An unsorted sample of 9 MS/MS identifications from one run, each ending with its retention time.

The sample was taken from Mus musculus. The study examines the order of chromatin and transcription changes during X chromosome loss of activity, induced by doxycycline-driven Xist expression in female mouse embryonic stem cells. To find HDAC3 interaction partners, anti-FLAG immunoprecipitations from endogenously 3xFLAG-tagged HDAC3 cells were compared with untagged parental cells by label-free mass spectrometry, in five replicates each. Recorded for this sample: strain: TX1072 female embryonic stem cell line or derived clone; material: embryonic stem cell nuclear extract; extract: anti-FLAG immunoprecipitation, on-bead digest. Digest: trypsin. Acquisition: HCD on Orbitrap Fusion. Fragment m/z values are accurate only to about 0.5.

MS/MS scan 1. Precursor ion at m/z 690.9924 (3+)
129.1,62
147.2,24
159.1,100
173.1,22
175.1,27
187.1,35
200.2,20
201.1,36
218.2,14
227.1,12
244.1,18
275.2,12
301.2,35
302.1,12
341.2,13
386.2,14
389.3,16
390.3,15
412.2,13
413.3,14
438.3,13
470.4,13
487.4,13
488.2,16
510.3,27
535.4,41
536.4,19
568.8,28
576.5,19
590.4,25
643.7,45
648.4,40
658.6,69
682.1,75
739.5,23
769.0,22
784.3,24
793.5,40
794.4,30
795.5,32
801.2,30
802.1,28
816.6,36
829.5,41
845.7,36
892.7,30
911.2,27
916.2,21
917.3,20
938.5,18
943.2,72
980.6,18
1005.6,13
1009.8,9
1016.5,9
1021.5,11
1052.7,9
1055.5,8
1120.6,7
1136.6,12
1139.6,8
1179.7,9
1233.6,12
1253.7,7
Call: SVNLM[Oxidation]EQNSNNSAMPYKK (almost certain, 98%)
Identified fragments:
| m/z | ion |
|---|---|
| 147.2 | y1 |
| 275.2 | y2 |
| 438.3 | y3 |
| 535.4 | y4 |
| 938.5 | y8 |
| 1052.7 | y9 |
| 1139.6 | y10 |
| 1253.7 | y11 |
| 829.5 | y14²⁺ |
| 943.2 | y16²⁺ |
| 187.1 | b2 |
| 301.2 | b3 |
| 510.3 | b9²⁺ |
| 769.0 | b14²⁺ |
| 129.1 | y1-H2O |
| 648.4 | y5-H2O |
| 159.1 | a2 |
| 386.2 | a4 |
| 536.4 | y4+i |
tR = 18.4 min

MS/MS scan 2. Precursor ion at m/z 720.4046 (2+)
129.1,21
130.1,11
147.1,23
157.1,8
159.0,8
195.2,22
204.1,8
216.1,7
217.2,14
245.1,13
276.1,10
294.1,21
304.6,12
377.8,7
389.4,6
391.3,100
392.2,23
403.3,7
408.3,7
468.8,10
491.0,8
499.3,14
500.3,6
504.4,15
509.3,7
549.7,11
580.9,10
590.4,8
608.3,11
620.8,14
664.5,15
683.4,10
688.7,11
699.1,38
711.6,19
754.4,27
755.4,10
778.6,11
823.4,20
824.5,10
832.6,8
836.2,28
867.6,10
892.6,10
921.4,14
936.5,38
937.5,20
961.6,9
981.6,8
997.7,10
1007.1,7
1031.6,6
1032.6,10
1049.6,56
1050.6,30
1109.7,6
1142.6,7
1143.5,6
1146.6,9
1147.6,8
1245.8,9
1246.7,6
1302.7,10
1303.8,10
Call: HGVNTVSQIIPFK (almost certain, 99%)
Identified fragments:
| m/z | ion |
|---|---|
| 147.1 | y1 |
| 391.3 | y3 |
| 504.4 | y4 |
| 832.6 | y7 |
| 1032.6 | y9 |
| 1245.8 | y11 |
| 1302.7 | y12 |
| 195.2 | b2 |
| 408.3 | b4 |
| 509.3 | b5 |
| 608.3 | b6 |
| 823.4 | b8 |
| 936.5 | b9 |
| 468.8 | b9²⁺ |
| 1049.6 | b10 |
| 129.1 | y1-H2O |
| 590.4 | b6-H2O |
| 1031.6 | b10-H2O |
| 276.1 | b3-H2O or y2-H2O |
| 294.1 | y2 or b3 |
| 1146.6 | y10 or b11 |
| 711.6 | precursor-H2O²⁺ |
| 392.2 | y3+i |
| 824.5 | b8+i |
| 937.5 | b9+i |
| 1050.6 | b10+i |
| 1246.7 | y11+i |
tR = 45.3 min

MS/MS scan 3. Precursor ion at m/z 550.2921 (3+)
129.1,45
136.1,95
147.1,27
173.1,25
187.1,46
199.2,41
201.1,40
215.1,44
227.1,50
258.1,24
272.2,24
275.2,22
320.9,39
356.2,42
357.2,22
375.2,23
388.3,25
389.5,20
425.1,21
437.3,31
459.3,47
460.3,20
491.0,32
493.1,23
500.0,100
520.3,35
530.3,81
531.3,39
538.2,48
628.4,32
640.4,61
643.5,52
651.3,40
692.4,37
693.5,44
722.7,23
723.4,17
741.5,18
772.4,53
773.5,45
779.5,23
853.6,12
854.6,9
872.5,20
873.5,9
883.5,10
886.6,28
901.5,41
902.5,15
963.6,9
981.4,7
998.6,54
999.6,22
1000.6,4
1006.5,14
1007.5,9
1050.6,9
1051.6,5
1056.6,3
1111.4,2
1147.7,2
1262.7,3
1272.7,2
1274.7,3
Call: TGLCYLPEELAALQK (almost certain, 99%)
Identified fragments:
| m/z | ion |
|---|---|
| 147.1 | y1 |
| 275.2 | y2 |
| 388.3 | y3 |
| 459.3 | y4 |
| 530.3 | y5 |
| 643.5 | y6 |
| 772.4 | y7 |
| 901.5 | y8 |
| 998.6 | y9 |
| 500.0 | y9²⁺ |
| 1274.7 | y11 |
| 272.2 | b3 |
| 375.2 | b4 |
| 538.2 | b5 |
| 651.3 | b6 |
| 1006.5 | b9 |
| 129.1 | y1-H2O |
| 258.1 | y2-NH3 |
| 883.5 | y8-H2O |
| 981.4 | y9-NH3 |
| 520.3 | b5-H2O |
| 136.1 | imm Y |
| 460.3 | y4+i |
| 902.5 | y8+i |
| 999.6 | y9+i |
| 1007.5 | b9+i |
tR = 86.2 min

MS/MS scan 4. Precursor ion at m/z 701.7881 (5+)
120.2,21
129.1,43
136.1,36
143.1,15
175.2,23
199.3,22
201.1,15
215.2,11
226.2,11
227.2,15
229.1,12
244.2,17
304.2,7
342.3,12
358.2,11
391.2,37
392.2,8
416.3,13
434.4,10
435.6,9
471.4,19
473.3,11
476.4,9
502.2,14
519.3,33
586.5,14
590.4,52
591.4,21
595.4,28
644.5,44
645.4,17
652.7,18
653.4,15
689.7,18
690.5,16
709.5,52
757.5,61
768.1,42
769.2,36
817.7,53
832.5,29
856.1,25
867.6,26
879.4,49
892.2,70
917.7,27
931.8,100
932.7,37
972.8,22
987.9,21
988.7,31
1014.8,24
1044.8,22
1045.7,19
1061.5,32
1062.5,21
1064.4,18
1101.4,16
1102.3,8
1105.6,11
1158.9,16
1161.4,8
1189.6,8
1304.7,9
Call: KGFTPLILAATAGHVGVVEILLDKGGDIEAQSER (almost certain, 99%)
Identified fragments:
| m/z | ion |
|---|---|
| 175.2 | y1 |
| 304.2 | y2 |
| 391.2 | y3 |
| 519.3 | y4 |
| 590.4 | y5 |
| 832.5 | y7 |
| 1061.5 | y10 |
| 1189.6 | y11 |
| 595.4 | y11²⁺ |
| 1304.7 | y12 |
| 709.5 | y13²⁺ |
| 1014.8 | y19²⁺ |
| 1064.4 | y20²⁺ |
| 1161.4 | y22²⁺ |
| 879.4 | y26³⁺ |
| 434.4 | b4 |
| 644.5 | b6 |
| 757.5 | b7 |
| 471.4 | b9²⁺ |
| 768.1 | b16²⁺ |
| 817.7 | b17²⁺ |
| 931.8 | b19²⁺ |
| 1044.8 | b21²⁺ |
| 1101.4 | b22²⁺ |
| 1158.9 | b23²⁺ |
| 892.2 | b27³⁺ |
| 972.8 | b29³⁺ |
| 502.2 | y4-NH3 |
| 416.3 | b4-H2O |
| 120.2 | imm F |
| 392.2 | y3+i |
| 591.4 | y5+i |
| 645.4 | b6+i |
| 1062.5 | y10+i |
tR = 94.3 min

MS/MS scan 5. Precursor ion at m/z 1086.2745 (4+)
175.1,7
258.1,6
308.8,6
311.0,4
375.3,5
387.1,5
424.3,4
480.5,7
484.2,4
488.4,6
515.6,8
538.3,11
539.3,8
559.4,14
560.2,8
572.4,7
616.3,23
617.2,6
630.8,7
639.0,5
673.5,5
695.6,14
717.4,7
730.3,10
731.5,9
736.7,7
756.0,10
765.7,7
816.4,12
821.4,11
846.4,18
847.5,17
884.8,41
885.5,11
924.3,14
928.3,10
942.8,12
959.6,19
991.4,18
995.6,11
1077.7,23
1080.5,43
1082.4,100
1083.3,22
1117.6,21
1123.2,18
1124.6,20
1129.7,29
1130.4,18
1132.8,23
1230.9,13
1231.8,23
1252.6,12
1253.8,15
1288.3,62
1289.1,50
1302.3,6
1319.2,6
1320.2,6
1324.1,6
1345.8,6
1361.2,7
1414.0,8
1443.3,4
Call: SREESQVMGTGNLQSTMLEGHGMNPPDLDLSAIDDKILSR (almost certain, 99%)
Identified fragments:
| m/z | ion |
|---|---|
| 175.1 | y1 |
| 375.3 | y3 |
| 488.4 | y4 |
| 616.3 | y5 |
| 308.8 | y5²⁺ |
| 731.5 | y6 |
| 846.4 | y7 |
| 959.6 | y8 |
| 480.5 | y8²⁺ |
| 1117.6 | y10 |
| 559.4 | y10²⁺ |
| 1345.8 | y12 |
| 673.5 | y12²⁺ |
| 884.8 | y16²⁺ |
| 1253.8 | y23²⁺ |
| 1319.2 | y24²⁺ |
| 942.8 | y26³⁺ |
| 717.4 | b6 |
| 816.4 | b7 |
| 639.0 | b12²⁺ |
| 695.6 | b13²⁺ |
| 1230.9 | b23²⁺ |
| 821.4 | b23³⁺ |
| 1288.3 | b24²⁺ |
| 484.2 | b4-H2O |
| 1132.8 | y21²⁺ or y32³⁺ |
| 617.2 | y5+i |
tR = 81.9 min

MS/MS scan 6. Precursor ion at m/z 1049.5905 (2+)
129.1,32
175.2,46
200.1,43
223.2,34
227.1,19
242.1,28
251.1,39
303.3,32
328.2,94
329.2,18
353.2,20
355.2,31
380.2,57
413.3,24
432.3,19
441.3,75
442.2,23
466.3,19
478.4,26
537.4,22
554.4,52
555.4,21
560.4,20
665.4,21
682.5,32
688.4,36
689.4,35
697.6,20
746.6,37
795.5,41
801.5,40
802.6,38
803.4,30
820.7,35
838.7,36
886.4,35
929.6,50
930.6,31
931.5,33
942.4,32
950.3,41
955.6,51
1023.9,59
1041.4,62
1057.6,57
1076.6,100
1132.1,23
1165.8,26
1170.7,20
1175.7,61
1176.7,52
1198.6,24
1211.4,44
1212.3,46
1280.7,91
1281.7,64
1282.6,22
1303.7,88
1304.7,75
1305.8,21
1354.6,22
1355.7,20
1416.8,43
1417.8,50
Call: AQQLLQLQVFQLQQEKR (almost certain, 99%)
Identified fragments:
| m/z | ion |
|---|---|
| 175.2 | y1 |
| 303.3 | y2 |
| 432.3 | y3 |
| 560.4 | y4 |
| 688.4 | y5 |
| 801.5 | y6 |
| 929.6 | y7 |
| 1076.6 | y8 |
| 1175.7 | y9 |
| 1303.7 | y10 |
| 1416.8 | y11 |
| 950.3 | y15²⁺ |
| 200.1 | b2 |
| 328.2 | b3 |
| 441.3 | b4 |
| 554.4 | b5 |
| 682.5 | b6 |
| 795.5 | b7 |
| 537.4 | b5-NH3 |
| 665.4 | b6-NH3 |
| 413.3 | a4 |
| 442.2 | b4+i |
| 555.4 | b5+i |
| 930.6 | y7+i |
| 1176.7 | y9+i |
| 1304.7 | y10+i |
tR = 64.6 min

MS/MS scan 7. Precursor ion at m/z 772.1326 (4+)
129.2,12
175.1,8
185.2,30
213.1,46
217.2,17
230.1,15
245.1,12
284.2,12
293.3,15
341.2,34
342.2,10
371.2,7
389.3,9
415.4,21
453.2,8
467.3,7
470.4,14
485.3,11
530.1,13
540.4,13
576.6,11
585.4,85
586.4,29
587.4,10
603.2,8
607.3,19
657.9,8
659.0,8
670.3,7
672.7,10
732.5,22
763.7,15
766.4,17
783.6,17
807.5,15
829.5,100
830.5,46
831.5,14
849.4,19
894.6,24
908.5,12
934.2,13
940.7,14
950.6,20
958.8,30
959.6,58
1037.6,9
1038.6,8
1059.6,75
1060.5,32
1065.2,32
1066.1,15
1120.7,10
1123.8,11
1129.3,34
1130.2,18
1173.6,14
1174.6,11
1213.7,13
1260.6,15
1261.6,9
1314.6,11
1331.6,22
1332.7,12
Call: KPQVSPGDVENYKDTEEPDQPFPSLLR (almost certain, 99%)
Identified fragments:
| m/z | ion |
|---|---|
| 175.1 | y1 |
| 585.4 | y5 |
| 293.3 | y5²⁺ |
| 732.5 | y6 |
| 829.5 | y7 |
| 415.4 | y7²⁺ |
| 453.2 | b4 |
| 540.4 | b5 |
| 908.5 | b9 |
| 1037.6 | b10 |
| 1314.6 | b12 |
| 657.9 | b12²⁺ |
| 894.6 | b16²⁺ |
| 958.8 | b17²⁺ |
| 1065.2 | b19²⁺ |
| 1129.3 | b20²⁺ |
| 586.4 | y5+i |
| 830.5 | y7+i |
tR = 57.1 min

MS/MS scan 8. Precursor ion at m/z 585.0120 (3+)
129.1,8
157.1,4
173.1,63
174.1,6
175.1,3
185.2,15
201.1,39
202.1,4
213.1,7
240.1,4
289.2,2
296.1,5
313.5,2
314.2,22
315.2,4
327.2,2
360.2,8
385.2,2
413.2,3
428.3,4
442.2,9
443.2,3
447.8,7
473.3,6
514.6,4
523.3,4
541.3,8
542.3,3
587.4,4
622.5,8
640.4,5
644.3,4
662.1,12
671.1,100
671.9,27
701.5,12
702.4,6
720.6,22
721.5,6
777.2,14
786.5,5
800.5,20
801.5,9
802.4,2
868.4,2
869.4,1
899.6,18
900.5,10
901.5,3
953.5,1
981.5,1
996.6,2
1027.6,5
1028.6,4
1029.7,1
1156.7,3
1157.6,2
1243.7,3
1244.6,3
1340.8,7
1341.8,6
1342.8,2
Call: TVIVPSEKVVDLLANR (almost certain, 99%)
Identified fragments:
| m/z | ion |
|---|---|
| 289.2 | y2 |
| 360.2 | y3 |
| 473.3 | y4 |
| 701.5 | y6 |
| 800.5 | y7 |
| 899.6 | y8 |
| 1027.6 | y9 |
| 514.6 | y9²⁺ |
| 1156.7 | y10 |
| 1243.7 | y11 |
| 622.5 | y11²⁺ |
| 1340.8 | y12 |
| 671.1 | y12²⁺ |
| 720.6 | y13²⁺ |
| 777.2 | y14²⁺ |
| 201.1 | b2 |
| 314.2 | b3 |
| 413.2 | b4 |
| 953.5 | b9 |
| 157.1 | y1-H2O |
| 662.1 | y12-H2O²⁺ |
| 296.1 | b3-H2O |
| 173.1 | a2 |
| 702.4 | y6+i |
| 801.5 | y7+i |
| 900.5 | y8+i |
| 1028.6 | y9+i |
| 1157.6 | y10+i |
| 1244.6 | y11+i |
| 1341.8 | y12+i |
tR = 67.5 min

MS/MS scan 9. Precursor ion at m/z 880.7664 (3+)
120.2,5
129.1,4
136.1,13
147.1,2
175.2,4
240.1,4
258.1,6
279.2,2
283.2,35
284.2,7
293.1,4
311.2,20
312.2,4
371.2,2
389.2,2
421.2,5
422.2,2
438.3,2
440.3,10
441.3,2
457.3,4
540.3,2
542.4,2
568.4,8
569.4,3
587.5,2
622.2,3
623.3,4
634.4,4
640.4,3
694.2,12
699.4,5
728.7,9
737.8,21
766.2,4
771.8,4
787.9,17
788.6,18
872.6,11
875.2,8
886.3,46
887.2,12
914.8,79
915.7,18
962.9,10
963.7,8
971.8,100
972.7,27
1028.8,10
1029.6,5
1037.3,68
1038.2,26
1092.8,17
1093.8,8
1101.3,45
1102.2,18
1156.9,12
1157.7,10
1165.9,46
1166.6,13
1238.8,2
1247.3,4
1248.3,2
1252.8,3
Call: FYEQMNGPVTSGSRQENGASVILR (almost certain, 99%)
Identified fragments:
| m/z | ion |
|---|---|
| 175.2 | y1 |
| 587.5 | y5 |
| 694.2 | y13²⁺ |
| 737.8 | y14²⁺ |
| 787.9 | y15²⁺ |
| 886.3 | y17²⁺ |
| 914.8 | y18²⁺ |
| 971.8 | y19²⁺ |
| 1037.3 | y20²⁺ |
| 1101.3 | y21²⁺ |
| 1165.9 | y22²⁺ |
| 1247.3 | y23²⁺ |
| 311.2 | b2 |
| 440.3 | b3 |
| 568.4 | b4 |
| 699.4 | b5 |
| 640.4 | y6-H2O |
| 1156.9 | y22-H2O²⁺ |
| 293.1 | b2-H2O |
| 283.2 | a2 |
| 136.1 | imm Y |
| 441.3 | b3+i |
tR = 46.7 min